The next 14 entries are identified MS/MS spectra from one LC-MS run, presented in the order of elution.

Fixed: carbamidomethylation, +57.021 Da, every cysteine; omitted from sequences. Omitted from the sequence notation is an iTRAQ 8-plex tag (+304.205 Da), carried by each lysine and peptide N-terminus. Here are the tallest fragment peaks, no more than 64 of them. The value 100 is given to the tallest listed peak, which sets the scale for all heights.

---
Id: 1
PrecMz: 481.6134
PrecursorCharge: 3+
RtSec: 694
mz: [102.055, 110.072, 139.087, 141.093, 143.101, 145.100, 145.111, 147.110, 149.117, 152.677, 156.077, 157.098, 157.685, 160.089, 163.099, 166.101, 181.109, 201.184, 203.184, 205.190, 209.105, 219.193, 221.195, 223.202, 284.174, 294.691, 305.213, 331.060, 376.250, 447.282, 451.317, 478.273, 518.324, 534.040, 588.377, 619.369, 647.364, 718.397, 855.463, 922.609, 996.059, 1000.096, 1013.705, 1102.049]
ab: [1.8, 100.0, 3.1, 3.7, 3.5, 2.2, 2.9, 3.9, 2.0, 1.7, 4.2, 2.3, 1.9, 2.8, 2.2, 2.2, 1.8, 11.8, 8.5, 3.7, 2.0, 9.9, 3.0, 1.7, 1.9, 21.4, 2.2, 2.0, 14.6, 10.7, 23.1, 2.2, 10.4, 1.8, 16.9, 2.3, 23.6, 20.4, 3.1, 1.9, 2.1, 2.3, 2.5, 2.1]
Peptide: AAAEAHHK
Confidence in the match: firm, 99%
Other candidates: none found
Formula: C49[13C]14H103N19[15N]2O17
Backbone bonds with an ion: 7 of 7
Order taken from the database: none
Assigned peaks: 102.055 imm E | 110.072 imm H | 181.109 int(AH-CO) | 209.105 int(AH) | 294.691 y2 2+ | 305.213 whole tag | 376.250 b1 | 447.282 b2 | 451.317 y1 | 518.324 b3 | 588.377 y2 | 619.369 a4 | 647.364 b4 | 718.397 b5 | 855.463 b6

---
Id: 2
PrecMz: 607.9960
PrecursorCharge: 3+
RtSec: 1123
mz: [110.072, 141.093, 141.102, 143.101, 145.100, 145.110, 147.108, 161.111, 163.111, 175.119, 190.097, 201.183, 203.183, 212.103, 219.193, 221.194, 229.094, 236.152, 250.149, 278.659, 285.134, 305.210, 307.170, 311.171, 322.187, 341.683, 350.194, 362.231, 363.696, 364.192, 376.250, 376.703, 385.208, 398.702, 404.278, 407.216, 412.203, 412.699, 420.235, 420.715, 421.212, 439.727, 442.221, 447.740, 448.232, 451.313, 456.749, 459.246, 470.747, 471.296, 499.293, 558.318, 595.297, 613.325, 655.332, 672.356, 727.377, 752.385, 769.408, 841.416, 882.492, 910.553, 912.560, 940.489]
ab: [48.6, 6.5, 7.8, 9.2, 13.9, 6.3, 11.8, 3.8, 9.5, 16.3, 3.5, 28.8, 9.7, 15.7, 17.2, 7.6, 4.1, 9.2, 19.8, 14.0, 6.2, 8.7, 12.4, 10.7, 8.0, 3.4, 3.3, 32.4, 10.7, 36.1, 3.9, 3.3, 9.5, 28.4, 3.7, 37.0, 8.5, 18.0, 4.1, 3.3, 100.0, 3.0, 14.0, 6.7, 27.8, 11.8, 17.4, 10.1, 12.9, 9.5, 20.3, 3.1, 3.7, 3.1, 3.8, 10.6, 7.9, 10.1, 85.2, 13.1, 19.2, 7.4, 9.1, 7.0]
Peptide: GHGGNNVIPNVHFR
Confidence in the match: firm, 99%
Other candidates: none found
Formula: C73[13C]7H124N27[15N]O21
Backbone bonds with an ion: 13 of 13
Order taken from the database: none
Assigned peaks: 110.072 imm H | 175.119 y1 | 212.103 int(PN) | 229.094 int(NN) | 250.149 b2 2+ | 278.659 b3 2+ | 285.134 int(HF) | 305.210 whole tag | 307.170 b4 2+ | 311.171 int(PNV) | 322.187 y2 | 362.231 b1 | 364.192 b5 2+ | 385.208 y6 2+ | 412.203 b6-H2O 2+ | 412.699 b6-NH3 2+ | 421.212 b6 2+ | 442.221 y3-NH3 | 448.232 int(PNVH) | 459.246 y3 | 470.747 b7 2+ | 471.296 a2 | 499.293 b2 | 558.318 y4 | 595.297 int(PNVHF) | 613.325 b4 | 655.332 y5-NH3 | 672.356 y5 | 727.377 b5 | 752.385 y6-NH3 | 769.408 y6 | 841.416 b6 | 882.492 y7 | 940.489 b7

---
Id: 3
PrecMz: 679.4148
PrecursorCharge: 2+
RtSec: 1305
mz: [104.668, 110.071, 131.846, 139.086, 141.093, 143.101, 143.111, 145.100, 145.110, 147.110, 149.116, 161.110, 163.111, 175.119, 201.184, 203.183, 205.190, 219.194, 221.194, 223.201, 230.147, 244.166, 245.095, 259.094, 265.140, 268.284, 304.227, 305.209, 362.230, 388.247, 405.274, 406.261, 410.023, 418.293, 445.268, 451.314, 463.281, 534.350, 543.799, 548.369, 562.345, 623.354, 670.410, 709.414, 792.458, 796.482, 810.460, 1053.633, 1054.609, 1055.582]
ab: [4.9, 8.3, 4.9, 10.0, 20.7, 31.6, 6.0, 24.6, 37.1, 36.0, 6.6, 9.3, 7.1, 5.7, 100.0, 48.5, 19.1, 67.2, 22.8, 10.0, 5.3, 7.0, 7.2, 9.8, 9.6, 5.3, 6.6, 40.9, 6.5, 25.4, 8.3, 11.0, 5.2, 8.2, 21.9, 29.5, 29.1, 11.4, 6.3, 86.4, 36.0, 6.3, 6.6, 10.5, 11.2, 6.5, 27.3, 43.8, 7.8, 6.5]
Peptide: TGVFTPK
Confidence in the match: firm, 99%
Other candidates: none found
Formula: C49[13C]14H104N14[15N]2O16
Backbone bonds with an ion: 6 of 6
Order taken from the database: none
Assigned peaks: 305.209 whole tag | 406.261 b1 | 445.268 b2-H2O | 451.314 y1 | 463.281 b2 | 534.350 a3 | 548.369 y2 | 562.345 b3 | 670.410 p-H2O 2+ | 709.414 b4 | 792.458 b5-H2O | 796.482 y4 | 810.460 b5

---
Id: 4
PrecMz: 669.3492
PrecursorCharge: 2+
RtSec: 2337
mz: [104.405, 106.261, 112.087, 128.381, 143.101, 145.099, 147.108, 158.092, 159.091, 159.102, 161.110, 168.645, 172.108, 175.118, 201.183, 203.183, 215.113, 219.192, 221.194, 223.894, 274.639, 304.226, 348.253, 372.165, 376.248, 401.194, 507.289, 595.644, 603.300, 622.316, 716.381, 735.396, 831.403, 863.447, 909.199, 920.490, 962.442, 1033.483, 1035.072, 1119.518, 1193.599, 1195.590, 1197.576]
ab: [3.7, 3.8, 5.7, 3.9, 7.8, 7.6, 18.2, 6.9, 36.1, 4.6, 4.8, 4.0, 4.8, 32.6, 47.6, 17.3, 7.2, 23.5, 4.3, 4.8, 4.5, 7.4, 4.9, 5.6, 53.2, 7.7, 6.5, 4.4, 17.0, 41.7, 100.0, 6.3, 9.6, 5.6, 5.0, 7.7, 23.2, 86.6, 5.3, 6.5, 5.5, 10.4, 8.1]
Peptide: AMDIGAGWGR
Confidence in the match: firm, 99%
Other candidates: none found
Formula: C51[13C]7H92N17[15N]O16S
Backbone bonds with an ion: 7 of 9
Order taken from the database: G5-A6, W8-G9
Assigned peaks: 112.087 imm R-NH3 | 158.092 y1-NH3 | 159.091 imm W | 175.118 y1 | 215.113 y2-NH3 | 348.253 a1 | 372.165 int(GAGW) | 376.248 b1 | 401.194 y3-NH3 | 507.289 b2 | 603.300 y6 | 622.316 b3 | 716.381 y7 | 735.396 b4 | 831.403 y8 | 863.447 b6 | 920.490 b7 | 962.442 y9

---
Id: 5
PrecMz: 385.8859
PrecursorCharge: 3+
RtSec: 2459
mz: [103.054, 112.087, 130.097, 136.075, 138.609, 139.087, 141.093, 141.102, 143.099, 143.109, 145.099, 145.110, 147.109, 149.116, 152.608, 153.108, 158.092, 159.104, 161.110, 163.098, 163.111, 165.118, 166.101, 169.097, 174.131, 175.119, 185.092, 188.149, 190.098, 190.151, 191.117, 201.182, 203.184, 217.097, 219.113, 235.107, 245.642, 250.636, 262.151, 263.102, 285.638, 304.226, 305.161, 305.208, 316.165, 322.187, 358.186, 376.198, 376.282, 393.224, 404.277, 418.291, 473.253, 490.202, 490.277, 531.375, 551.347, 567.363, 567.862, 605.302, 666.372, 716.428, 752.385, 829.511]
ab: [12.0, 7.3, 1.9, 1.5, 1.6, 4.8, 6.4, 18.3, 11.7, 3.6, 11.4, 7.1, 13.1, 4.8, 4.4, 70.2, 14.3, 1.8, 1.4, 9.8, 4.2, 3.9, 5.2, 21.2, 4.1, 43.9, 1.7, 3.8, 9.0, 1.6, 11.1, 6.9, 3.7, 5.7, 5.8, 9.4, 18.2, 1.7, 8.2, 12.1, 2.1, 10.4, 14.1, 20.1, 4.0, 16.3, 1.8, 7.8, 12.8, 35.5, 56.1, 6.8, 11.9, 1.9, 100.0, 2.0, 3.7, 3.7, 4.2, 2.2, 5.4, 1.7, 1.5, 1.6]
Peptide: VFDPAFR
Confidence in the match: firm, 99%
Other candidates: none found
Formula: C48[13C]7H82N13[15N]O13
Backbone bonds with an ion: 6 of 6
Order taken from the database: none
Assigned peaks: 112.087 imm R-NH3 | 141.102 int(PA-CO) | 158.092 y1-NH3 | 169.097 int(PA) | 175.119 y1 | 191.117 int(AF-CO) | 219.113 int(AF) | 235.107 int(FD-CO) | 245.642 y4 2+ | 263.102 int(FD) | 305.161 y2-NH3 | 316.165 int(PAF) | 322.187 y2 | 376.198 y3-NH3 | 376.282 a1 | 393.224 y3 | 404.277 b1 | 473.253 y4-NH3 | 490.277 y4 | 551.347 b2 | 605.302 y5 | 666.372 b3

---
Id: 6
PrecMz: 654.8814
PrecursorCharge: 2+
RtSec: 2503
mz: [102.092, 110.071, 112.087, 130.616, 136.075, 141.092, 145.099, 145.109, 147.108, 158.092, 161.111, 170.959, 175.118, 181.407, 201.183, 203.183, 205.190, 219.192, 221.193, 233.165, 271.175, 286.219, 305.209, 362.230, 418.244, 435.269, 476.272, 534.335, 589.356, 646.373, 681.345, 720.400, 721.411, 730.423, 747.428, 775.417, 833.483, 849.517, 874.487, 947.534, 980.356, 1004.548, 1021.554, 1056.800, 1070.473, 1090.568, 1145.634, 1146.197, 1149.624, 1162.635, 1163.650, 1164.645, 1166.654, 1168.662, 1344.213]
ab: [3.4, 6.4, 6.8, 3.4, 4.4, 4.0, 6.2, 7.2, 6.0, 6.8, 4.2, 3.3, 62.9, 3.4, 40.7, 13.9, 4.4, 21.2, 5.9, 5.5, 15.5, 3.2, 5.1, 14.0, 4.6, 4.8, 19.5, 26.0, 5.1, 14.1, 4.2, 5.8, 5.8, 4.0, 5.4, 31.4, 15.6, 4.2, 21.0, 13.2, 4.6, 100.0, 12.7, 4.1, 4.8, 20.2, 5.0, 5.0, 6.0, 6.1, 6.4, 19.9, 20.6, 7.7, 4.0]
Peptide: GNLGEVFIR
Confidence in the match: firm, 99%
Other candidates: none found
Formula: C52[13C]7H97N16[15N]O16
Backbone bonds with an ion: 8 of 8
Order taken from the database: none
Assigned peaks: 112.087 imm R-NH3 | 158.092 y1-NH3 | 175.118 y1 | 271.175 y2-NH3 | 305.209 whole tag | 362.230 b1 | 418.244 y3-NH3 | 435.269 y3 | 476.272 b2 | 534.335 y4 | 589.356 b3 | 646.373 b4 | 720.400 y6 | 747.428 a5 | 775.417 b5 | 833.483 y7 | 874.487 b6 | 947.534 y8 | 1021.554 b7

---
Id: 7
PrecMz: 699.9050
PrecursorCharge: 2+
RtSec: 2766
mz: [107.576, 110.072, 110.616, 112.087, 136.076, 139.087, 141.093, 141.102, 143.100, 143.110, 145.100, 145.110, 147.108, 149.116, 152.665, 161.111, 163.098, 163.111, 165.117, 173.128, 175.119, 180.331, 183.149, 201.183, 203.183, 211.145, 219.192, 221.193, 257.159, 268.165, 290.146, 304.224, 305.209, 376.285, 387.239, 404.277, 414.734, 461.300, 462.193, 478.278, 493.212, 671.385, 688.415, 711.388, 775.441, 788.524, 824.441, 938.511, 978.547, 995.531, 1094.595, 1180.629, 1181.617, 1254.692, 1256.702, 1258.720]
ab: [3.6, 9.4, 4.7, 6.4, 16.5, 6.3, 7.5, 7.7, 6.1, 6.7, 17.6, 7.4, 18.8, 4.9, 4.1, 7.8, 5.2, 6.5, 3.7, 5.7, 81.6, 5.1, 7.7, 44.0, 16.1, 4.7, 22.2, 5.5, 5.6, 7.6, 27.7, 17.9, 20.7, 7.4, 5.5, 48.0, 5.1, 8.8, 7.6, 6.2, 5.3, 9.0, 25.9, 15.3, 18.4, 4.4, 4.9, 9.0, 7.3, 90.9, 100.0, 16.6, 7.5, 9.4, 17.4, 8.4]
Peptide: VGYSPIGFVR
Confidence in the match: firm, 99%
Other candidates: none found
Formula: C59[13C]7H103N16[15N]O16
Backbone bonds with an ion: 7 of 9
Order taken from the database: P5-I6, F8-V9
Assigned peaks: 112.087 imm R-NH3 | 136.076 imm Y | 175.119 y1 | 183.149 int(PI-CO) | 211.145 int(PI) | 257.159 y2-NH3 | 268.165 int(PIG) | 376.285 a1 | 404.277 b1 | 461.300 b2 | 478.278 y4 | 671.385 y6-NH3 | 688.415 y6 | 711.388 b4 | 775.441 y7 | 938.511 y8 | 978.547 b7 | 995.531 y9

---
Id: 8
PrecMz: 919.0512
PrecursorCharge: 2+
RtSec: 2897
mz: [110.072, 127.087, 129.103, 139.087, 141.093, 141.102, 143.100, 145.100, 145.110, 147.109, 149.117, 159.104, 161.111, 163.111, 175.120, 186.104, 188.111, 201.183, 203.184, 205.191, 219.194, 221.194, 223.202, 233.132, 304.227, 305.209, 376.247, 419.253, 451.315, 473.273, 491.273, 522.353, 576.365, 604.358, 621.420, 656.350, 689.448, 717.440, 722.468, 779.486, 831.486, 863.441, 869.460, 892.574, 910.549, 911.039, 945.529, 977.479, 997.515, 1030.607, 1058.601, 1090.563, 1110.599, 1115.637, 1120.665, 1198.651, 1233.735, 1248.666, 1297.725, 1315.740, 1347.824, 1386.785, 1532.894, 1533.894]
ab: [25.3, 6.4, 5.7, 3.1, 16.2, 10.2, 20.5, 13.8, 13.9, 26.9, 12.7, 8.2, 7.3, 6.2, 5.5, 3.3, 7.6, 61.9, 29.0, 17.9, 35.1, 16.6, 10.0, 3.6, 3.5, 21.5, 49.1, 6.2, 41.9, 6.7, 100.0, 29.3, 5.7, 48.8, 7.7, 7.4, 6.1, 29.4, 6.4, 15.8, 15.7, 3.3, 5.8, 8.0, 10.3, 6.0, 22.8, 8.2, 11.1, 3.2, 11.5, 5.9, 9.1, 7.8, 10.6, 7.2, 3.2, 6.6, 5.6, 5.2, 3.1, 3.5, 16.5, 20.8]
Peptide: ADLINNLGTVAK
Confidence in the match: firm, 99%
Other candidates: none found
Formula: C67[13C]14H141N21[15N]2O24
Backbone bonds with an ion: 11 of 11
Order taken from the database: none
Assigned peaks: 305.209 whole tag | 376.247 b1 | 451.315 y1 | 491.273 b2 | 522.353 y2 | 576.365 a3 | 604.358 b3 | 621.420 y3 | 689.448 a4 | 717.440 b4 | 722.468 y4 | 779.486 y5 | 831.486 b5 | 892.574 y6 | 910.549 p-NH3 2+ | 945.529 b6 | 1030.607 a7 | 1058.601 b7 | 1115.637 b8 | 1120.665 y8 | 1198.651 b9-H2O | 1233.735 y9 | 1297.725 b10-H2O | 1315.740 b10 | 1386.785 b11

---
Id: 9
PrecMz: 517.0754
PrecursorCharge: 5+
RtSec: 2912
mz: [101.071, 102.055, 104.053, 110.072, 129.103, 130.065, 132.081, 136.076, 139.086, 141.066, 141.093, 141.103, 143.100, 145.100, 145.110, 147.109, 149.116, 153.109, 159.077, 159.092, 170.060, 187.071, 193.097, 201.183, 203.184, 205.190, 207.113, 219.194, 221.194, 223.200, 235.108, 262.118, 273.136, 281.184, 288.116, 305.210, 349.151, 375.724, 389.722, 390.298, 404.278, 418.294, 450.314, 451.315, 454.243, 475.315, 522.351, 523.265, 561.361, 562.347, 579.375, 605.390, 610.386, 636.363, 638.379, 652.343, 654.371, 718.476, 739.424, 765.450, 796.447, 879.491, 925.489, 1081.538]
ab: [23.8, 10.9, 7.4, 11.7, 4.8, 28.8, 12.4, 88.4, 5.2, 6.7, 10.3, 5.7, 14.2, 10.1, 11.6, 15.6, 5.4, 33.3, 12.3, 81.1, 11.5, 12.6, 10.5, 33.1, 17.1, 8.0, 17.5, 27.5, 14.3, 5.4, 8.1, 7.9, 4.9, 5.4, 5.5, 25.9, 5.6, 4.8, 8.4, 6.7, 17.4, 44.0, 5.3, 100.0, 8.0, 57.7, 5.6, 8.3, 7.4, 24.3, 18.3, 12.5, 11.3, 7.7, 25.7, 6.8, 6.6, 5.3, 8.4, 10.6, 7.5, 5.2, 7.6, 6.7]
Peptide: LGYTGESSVQAASFNWQK
Confidence in the match: firm, 99%
Other candidates: none found
Formula: C102[13C]14H177N29[15N]2O35
Backbone bonds with an ion: 10 of 17
Order taken from the database: S7-F14
Assigned peaks: 101.071 imm Q | 102.055 imm E | 136.076 imm Y | 141.066 int(TG-H2O) | 159.077 int(TG) | 159.092 imm W | 187.071 int(GE) | 207.113 int(SF-CO) | 235.108 int(SF) | 262.118 int(FN) | 288.116 int(TGE) | 305.210 whole tag | 349.151 int(SFN) | 390.298 a1 | 418.294 b1 | 451.315 y1 | 475.315 b2 | 561.361 y2-H2O | 562.347 y2-NH3 | 579.375 y2 | 610.386 a3 | 638.379 b3 | 739.424 b4 | 765.450 y3 | 796.447 b5 | 879.491 y4 | 925.489 b6 | 1081.538 b8-H2O

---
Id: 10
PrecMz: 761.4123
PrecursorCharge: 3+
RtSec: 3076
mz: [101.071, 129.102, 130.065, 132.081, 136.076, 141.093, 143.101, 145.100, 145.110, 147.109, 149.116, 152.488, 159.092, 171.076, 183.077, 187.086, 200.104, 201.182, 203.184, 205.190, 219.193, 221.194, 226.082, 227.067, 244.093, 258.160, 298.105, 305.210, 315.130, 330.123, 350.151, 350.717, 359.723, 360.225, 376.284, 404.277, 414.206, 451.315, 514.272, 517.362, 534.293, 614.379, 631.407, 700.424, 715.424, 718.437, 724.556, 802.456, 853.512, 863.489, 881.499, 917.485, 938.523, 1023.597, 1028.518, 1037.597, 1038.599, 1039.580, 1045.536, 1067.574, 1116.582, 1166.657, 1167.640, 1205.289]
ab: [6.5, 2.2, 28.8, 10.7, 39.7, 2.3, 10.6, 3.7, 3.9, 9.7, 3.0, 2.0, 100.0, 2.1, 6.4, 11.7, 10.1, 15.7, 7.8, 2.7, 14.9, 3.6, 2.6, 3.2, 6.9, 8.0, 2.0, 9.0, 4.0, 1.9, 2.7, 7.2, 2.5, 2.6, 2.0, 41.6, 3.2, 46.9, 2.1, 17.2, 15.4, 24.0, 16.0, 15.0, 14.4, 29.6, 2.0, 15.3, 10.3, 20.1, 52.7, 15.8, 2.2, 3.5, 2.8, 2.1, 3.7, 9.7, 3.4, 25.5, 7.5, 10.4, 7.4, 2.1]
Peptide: VLNSYWVAQDSTYK
Confidence in the match: firm, 99%
Other candidates: none found
Formula: C91[13C]14H160N24[15N]2O30
Backbone bonds with an ion: 13 of 13
Order taken from the database: none
Assigned peaks: 101.071 imm Q | 136.076 imm Y | 159.092 imm W | 200.104 int(AQ) | 244.093 int(QD) | 305.210 whole tag | 315.130 int(AQD) | 376.284 a1 | 404.277 b1 | 451.315 y1 | 514.272 y6-H2O 2+ | 517.362 b2 | 614.379 y2 | 631.407 b3 | 700.424 b4-H2O | 715.424 y3 | 718.437 b4 | 802.456 y4 | 863.489 b5-H2O | 881.499 b5 | 917.485 y5 | 1028.518 y6-NH3 | 1039.580 a6 | 1045.536 y6 | 1067.574 b6 | 1116.582 y7 | 1166.657 b7

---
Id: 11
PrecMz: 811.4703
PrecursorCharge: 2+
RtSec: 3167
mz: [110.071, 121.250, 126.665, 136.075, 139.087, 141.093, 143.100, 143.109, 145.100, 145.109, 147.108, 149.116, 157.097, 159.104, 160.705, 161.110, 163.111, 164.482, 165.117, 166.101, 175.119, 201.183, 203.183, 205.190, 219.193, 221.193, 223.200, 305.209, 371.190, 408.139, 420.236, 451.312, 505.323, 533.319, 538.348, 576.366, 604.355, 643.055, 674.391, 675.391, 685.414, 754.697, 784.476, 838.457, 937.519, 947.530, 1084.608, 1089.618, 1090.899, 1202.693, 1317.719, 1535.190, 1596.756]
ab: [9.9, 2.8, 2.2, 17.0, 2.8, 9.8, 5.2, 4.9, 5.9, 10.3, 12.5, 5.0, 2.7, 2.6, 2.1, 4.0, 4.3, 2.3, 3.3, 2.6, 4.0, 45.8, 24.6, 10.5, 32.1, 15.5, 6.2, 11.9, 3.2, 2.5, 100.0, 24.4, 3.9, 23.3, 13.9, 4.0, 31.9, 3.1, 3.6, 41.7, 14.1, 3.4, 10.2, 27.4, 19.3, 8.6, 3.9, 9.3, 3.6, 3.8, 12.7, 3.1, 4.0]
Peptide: DIAAYVFSK
Confidence in the match: firm, 99%
Other candidates: none found
Formula: C62[13C]14H120N16[15N]2O20
Backbone bonds with an ion: 8 of 8
Order taken from the database: none
Assigned peaks: 136.075 imm Y | 305.209 whole tag | 420.236 b1 | 451.312 y1 | 505.323 a2 | 533.319 b2 | 538.348 y2 | 576.366 a3 | 604.355 b3 | 675.391 b4 | 685.414 y3 | 784.476 y4 | 838.457 b5 | 937.519 b6 | 947.530 y5 | 1084.608 b7 | 1089.618 y7 | 1202.693 y8

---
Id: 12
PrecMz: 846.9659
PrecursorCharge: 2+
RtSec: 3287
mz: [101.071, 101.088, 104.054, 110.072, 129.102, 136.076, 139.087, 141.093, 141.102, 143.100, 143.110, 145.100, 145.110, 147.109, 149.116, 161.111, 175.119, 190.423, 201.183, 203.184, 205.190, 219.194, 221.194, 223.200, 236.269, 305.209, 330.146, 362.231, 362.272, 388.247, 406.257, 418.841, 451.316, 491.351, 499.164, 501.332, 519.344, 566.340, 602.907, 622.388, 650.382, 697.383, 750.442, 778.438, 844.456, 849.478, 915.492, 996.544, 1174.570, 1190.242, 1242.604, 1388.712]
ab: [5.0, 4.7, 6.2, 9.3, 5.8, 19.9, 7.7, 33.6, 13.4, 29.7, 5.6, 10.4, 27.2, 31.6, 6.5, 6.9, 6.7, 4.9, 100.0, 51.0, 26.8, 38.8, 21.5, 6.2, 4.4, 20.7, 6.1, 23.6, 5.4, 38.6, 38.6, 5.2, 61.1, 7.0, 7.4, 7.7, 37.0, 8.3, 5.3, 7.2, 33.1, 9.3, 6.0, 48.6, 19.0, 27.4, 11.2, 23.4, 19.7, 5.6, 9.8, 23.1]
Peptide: TLMQAFMDK
Confidence in the match: firm, 99%
Other candidates: none found
Formula: C61[13C]14H125N17[15N]2O20S2
Backbone bonds with an ion: 8 of 8
Order taken from the database: none
Assigned peaks: 101.071 imm Q | 104.054 imm M | 305.209 whole tag | 406.257 b1 | 451.316 y1 | 491.351 a2 | 501.332 b2-H2O | 519.344 b2 | 566.340 y2 | 622.388 a3 | 650.382 b3 | 697.383 y3 | 750.442 a4 | 778.438 b4 | 844.456 y4 | 849.478 b5 | 915.492 y5 | 996.544 b6 | 1174.570 y7 | 1242.604 b8

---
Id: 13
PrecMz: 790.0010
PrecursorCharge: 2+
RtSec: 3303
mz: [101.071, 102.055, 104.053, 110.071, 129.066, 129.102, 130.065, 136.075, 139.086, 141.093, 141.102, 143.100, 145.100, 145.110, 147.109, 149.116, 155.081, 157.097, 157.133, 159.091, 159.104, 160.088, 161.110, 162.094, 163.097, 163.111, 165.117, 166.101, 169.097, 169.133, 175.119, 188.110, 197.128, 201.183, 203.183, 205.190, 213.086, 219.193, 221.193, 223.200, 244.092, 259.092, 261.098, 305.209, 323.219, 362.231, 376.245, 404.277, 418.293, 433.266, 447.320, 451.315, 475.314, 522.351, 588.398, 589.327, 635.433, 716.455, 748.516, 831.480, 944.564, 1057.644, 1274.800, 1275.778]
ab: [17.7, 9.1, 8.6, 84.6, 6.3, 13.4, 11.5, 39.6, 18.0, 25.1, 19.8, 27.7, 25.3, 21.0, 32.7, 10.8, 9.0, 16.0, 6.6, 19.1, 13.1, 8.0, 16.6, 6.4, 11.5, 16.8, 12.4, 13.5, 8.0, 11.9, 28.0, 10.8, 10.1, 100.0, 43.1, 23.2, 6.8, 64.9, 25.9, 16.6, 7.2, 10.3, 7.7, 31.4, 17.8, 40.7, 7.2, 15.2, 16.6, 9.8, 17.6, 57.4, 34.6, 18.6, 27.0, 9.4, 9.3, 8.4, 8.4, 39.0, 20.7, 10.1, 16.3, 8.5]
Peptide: GLIQDLIAK
Confidence in the match: firm, 99%
Other candidates: none found
Formula: C58[13C]14H127N17[15N]2O19
Backbone bonds with an ion: 8 of 8
Order taken from the database: none
Assigned peaks: 101.071 imm Q | 305.209 whole tag | 362.231 b1 | 447.320 a2 | 451.315 y1 | 475.314 b2 | 522.351 y2 | 588.398 b3 | 635.433 y3 | 716.455 b4 | 748.516 y4 | 831.480 b5 | 944.564 b6 | 1057.644 b7

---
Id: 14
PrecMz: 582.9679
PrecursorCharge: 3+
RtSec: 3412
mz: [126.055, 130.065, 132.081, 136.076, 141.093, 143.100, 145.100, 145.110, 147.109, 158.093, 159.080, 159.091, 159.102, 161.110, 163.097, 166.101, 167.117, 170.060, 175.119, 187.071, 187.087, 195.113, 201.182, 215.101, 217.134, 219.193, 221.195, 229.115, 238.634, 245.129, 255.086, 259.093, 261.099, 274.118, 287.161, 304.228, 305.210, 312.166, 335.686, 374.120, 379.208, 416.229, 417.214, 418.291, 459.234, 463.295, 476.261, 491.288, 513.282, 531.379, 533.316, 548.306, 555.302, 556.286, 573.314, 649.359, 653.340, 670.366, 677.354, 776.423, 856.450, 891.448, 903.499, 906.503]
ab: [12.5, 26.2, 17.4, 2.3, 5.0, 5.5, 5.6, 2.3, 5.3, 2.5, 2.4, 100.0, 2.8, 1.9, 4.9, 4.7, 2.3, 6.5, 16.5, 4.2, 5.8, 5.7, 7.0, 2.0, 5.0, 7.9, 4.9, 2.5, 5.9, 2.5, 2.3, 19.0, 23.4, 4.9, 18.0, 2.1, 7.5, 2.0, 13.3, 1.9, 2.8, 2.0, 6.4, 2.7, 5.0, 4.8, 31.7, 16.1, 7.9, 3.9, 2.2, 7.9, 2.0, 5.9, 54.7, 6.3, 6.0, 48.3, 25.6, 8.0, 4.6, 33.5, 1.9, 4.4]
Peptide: WGEVDWPPPFGR
Confidence in the match: firm, 99%
Other candidates: none found
Formula: C77[13C]7H115N20[15N]O20
Backbone bonds with an ion: 10 of 11
Order taken from the database: F10-G11
Assigned peaks: 158.093 y1-NH3 | 159.091 imm W | 167.117 int(PP-CO) | 175.119 y1 | 187.071 int(GE) | 195.113 int(PP) | 215.101 int(VD) | 217.134 int(PF-CO) | 238.634 y4 2+ | 245.129 int(PF) | 287.161 y5 2+ | 305.210 whole tag | 335.686 y6 2+ | 379.208 y3 | 459.234 y4-NH3 | 463.295 a1 | 476.261 y4 | 491.288 b1 | 548.306 b2 | 556.286 y5-NH3 | 573.314 y5 | 649.359 a3 | 653.340 y6-NH3 | 670.366 y6 | 677.354 b3 | 776.423 b4 | 856.450 y7 | 891.448 b5

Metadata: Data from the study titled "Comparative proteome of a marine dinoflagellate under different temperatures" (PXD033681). The biological source of the sample is Prorocentrum donghaiense. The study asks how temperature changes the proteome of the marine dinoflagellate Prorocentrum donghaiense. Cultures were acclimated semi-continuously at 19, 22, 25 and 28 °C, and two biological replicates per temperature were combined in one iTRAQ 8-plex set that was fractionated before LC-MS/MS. Conditions of this sample: material: cells; medium: K medium in filtered seawater (30 psu); itraq mix: 19, 22, 25 and 28 °C, two biological replicates each. Proteolysis: trypsin. Fragment spectra were generated by HCD and measured on Q Exactive.